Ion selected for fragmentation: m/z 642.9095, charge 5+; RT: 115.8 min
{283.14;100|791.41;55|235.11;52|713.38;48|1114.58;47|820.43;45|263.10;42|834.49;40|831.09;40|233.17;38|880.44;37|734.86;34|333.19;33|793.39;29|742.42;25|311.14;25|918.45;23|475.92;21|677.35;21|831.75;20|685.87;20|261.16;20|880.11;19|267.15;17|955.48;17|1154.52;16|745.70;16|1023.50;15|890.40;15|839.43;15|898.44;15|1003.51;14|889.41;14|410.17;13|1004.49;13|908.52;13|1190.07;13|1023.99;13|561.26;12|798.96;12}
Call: YFFDFLDEQAEKHDIRDEDTIHIWK
Confidence: probable
Other contenders: none
Mods: none; Theoretical neutral mass: 3209.5094 Da; Matched intensity: 39%; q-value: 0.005; Stretches of unproven order: Y1-F2, D7-Q9, A10-K12, H13-D14, I15-I23, W24-K25
Peak annotations: {"a(2)": 283.14, "y(11)++": 713.38, "y(20)+++": 831.09, "y(21)+++ isotope": 880.44, "y(2)": 333.19, "y(19)+++": 793.39, "b(2)": 311.14, "y(22)+++": 918.45, "y(11)+++": 475.92, "y(21)+++": 880.11, "y(13)++": 839.43, "y(16)++": 1003.51, "int. FFD": 410.17}

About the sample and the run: The sample under study is from Mus musculus. Digested with trypsin. Instrument: Orbitrap Exploris 480 (fragmentation by HCD).